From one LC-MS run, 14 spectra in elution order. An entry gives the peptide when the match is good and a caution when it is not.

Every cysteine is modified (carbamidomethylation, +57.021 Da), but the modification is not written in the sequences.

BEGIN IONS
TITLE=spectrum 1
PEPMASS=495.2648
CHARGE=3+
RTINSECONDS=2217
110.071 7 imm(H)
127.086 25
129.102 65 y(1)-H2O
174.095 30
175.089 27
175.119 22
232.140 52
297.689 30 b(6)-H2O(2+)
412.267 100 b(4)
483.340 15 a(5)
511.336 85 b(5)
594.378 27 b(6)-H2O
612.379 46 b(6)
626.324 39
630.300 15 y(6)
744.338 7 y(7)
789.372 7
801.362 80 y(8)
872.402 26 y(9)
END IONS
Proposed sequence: RVGVVTAGNSGHMAK
Confidence in the match: 90%
Precursor mass error: +0.0 ppm
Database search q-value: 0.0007
Protein: Sarcosine oxidase subunit beta (soxB, Q88R11)
Residues whose order the peaks leave open: R1-V4, S10-K15

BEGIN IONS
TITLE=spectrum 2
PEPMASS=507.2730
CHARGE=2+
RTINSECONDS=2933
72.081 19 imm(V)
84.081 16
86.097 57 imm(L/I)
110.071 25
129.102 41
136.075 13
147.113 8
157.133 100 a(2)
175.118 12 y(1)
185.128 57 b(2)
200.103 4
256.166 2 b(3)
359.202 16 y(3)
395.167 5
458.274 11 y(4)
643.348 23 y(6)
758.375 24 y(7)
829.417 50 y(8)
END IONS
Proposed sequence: ALADGQVSPR
Confidence in the match: 99%
Precursor mass error: +1.3 ppm
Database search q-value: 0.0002
Protein: Chemotaxis protein CheA (PP_4988, Q88D40)
Residues whose order the peaks leave open: A1-L2, G5-Q6, S8-P9

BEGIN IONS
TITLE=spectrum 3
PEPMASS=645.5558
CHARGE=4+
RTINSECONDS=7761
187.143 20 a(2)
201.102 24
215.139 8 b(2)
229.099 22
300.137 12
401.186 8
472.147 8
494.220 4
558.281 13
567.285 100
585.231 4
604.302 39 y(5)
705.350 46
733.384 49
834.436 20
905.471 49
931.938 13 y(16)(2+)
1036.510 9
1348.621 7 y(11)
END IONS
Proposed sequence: LTSSEAQAEEGKPAYHFEVWDKG
Confidence in the match: 60%

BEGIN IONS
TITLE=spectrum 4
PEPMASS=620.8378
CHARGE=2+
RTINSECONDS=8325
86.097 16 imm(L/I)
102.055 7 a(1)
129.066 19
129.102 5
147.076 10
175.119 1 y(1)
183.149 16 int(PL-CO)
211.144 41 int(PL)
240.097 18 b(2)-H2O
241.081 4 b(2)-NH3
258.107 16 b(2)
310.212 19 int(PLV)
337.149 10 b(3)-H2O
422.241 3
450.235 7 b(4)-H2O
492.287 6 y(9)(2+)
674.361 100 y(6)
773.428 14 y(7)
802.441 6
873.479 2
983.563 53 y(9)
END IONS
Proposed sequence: EQPLVPSFAPR
Confidence in the match: 90%
Precursor mass error: -0.1 ppm
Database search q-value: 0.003
Protein: ATP-dependent RNA helicase DeaD (deaD, Q88LR1)
Residues whose order the peaks leave open: E1-Q2, P3-L4, P6-P10

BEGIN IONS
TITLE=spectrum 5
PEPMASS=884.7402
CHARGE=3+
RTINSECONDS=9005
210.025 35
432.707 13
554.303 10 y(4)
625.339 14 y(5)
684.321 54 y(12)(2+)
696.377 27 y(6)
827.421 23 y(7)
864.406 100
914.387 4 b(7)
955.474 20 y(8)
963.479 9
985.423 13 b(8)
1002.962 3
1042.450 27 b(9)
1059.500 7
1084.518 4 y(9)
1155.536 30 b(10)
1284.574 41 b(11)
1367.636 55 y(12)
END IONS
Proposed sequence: NFQQHCVAGIEPDAEQMAAHLER isolated at M+1
Confidence in the match: 90%
Residues whose order the peaks leave open: N1-V7, P12-A14, H20-R23

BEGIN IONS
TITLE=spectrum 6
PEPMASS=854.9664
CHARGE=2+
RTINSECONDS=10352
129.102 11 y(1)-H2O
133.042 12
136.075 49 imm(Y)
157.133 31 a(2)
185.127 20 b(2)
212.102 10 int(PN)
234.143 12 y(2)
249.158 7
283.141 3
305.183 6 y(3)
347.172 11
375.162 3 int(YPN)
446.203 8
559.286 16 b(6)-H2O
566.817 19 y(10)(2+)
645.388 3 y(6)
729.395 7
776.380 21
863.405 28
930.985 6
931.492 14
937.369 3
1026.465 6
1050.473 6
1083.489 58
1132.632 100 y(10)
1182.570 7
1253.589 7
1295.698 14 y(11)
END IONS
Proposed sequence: AIAGTYPNYIQIVASK
Confidence in the match: 90%
Precursor mass error: -0.8 ppm
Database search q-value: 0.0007
Protein: C4-dicarboxylate ABC transporter (PP_3954, Q88FX3)
Residues whose order the peaks leave open: A1-I2, A3-T5, P7-I10, Q11-V13, S15-K16

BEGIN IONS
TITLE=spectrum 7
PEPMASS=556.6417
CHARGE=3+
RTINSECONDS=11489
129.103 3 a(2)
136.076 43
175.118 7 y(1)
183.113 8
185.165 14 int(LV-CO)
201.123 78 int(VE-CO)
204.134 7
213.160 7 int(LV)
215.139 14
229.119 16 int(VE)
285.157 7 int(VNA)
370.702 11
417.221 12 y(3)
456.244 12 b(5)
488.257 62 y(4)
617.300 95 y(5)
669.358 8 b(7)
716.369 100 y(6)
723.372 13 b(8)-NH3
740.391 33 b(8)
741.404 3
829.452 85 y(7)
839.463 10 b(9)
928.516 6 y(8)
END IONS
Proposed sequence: VGDALVNAVIVEAQNR
Confidence in the match: 99%
Precursor mass error: +1.8 ppm
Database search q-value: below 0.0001
Protein: Acetyltransferase, GNAT family (PP_4018, Q88FR5)
Residues whose order the peaks leave open: V1-L5, V6-N7, Q14-N15

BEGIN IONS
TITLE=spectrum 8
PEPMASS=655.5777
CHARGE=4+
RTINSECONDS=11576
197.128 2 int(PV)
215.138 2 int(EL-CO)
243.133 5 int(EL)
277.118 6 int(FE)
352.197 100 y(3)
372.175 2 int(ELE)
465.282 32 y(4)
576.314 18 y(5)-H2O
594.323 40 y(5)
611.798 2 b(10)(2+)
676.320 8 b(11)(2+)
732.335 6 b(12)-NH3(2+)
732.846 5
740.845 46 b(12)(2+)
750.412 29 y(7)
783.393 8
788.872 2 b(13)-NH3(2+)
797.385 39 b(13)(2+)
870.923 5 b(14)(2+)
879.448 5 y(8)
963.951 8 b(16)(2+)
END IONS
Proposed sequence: AIQCHNKQELEELFEGVELPVH
Confidence in the match: 90%
Precursor mass error: +0.7 ppm
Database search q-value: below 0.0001
Protein: Transcriptional dual regulator / CysB-O-acetyl-L-serine (cysB, Q88KG3)
Residues whose order the peaks leave open: A1-L10, P20-H22

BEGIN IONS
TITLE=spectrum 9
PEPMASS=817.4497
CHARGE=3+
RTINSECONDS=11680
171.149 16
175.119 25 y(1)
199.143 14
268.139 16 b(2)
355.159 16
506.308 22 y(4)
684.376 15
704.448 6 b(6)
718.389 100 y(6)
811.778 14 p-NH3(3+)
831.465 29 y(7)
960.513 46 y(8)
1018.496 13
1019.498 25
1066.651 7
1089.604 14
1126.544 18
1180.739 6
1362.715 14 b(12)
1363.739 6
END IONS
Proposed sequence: [Gln->pyro-Glu]-QRPIIIITSNNEKELPDAFLR
Confidence in the match: 90%
Precursor mass error: -2.3 ppm
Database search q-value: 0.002
Protein: ATPase, AAA family (PP_4573, Q88E93)
Residues whose order the peaks leave open: Q1-R2, P3-I6, I7-E12, P16-D17, A18-L20

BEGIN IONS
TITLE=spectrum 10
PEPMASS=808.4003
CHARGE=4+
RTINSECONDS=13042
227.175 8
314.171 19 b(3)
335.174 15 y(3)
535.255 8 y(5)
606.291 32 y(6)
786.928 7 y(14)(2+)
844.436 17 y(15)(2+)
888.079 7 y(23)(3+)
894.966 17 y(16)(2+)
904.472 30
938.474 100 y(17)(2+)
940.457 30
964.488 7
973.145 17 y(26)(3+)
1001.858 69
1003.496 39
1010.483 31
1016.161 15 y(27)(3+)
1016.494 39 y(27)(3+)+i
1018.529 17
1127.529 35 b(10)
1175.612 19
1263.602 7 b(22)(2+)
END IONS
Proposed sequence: ALEVGVHCFNVESTDELERLQVVAAEMGK
Confidence in the match: 90%
Precursor mass error: -0.8 ppm
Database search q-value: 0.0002
Protein: Diaminopimelate decarboxylase (lysA-II, Q88CF4)
Residues whose order the peaks leave open: A1-L2, V4-V6, H7-N10, V11-E12, E16-V22, A25-E26, M27-K29

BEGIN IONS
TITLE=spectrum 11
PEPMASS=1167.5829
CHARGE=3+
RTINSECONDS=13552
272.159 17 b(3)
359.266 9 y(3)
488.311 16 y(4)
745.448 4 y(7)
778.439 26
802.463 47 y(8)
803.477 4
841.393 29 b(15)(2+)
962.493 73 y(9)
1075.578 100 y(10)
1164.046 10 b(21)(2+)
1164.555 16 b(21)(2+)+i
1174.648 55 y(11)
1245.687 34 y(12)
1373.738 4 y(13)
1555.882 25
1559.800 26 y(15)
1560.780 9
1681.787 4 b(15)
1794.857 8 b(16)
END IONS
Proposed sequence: TGIIETTFKDETETDLFGEQAVLCGGTVELVK
Confidence in the match: 90%
Precursor mass error: -0.3 ppm
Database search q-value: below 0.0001
Protein: Ketol-acid reductoisomerase (NADP(+)) (ilvC, Q88DZ0)
Residues whose order the peaks leave open: T1-I3, I4-D15, G18-E19, G26-V28, L30-K32

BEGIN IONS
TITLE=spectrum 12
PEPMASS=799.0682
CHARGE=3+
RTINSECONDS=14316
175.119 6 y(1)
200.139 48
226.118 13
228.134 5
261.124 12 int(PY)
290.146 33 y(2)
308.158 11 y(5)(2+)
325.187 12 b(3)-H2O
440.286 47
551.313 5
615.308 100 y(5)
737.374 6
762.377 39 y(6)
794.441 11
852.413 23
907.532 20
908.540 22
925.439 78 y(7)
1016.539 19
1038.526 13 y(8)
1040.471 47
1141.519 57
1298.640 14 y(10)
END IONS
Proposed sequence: VKDFPVFYTPYIYFPIDDR
Confidence in the match: 90%
Precursor mass error: -4.5 ppm
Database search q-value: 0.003
Protein: LPS-assembly protein LptD (lptD, A5VXJ8)
Residues whose order the peaks leave open: V1-T9, P10-Y11, P15-D17

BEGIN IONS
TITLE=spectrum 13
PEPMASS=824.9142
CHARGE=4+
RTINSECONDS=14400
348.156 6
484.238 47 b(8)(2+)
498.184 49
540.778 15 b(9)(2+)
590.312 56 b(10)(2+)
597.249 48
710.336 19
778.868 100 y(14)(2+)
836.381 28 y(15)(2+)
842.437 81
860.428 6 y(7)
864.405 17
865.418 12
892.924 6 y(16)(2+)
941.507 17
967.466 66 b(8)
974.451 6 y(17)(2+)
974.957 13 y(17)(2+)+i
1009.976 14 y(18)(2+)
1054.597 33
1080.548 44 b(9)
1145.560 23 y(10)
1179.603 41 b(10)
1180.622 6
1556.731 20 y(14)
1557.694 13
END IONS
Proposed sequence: YEHPQIQAIVVAYLDPDQAGEVLSNFDHK
Confidence in the match: 90%
Precursor mass error: +3.9 ppm
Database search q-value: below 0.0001
Protein: Flagellar motor switch protein FliG (fliG, Q88ET5)
Residues whose order the peaks leave open: Y1-A8, P16-A19, G20-V22, L23-K29

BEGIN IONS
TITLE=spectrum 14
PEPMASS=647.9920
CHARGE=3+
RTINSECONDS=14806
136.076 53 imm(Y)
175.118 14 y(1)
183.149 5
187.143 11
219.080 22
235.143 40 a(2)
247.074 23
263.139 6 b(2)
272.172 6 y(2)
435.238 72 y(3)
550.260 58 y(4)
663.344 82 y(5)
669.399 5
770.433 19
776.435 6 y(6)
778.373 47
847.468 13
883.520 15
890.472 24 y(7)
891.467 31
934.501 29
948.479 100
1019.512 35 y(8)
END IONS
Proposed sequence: VYSFTDPIENLLDYPR
Confidence in the match: 99%
Precursor mass error: +1.1 ppm
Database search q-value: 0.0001
Protein: Ribosome maturation factor RimM (rimM, Q88MV5)
Residues whose order the peaks leave open: V1-Y2, S3-I8

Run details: In terms of species, the sample is from Pseudomonas putida KT2440. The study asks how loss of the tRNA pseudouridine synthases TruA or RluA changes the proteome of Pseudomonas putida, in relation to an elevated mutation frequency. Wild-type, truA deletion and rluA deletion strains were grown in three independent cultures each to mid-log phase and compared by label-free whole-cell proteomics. Experimental condition: strain: PaW85 (KT2440 isogenic); material: whole cells; genotype: truA deletion; medium: M9 glucose + casamino acids; time: mid-log phase. Proteins were cut into peptides with trypsin. Instrument used: LTQ Orbitrap XL.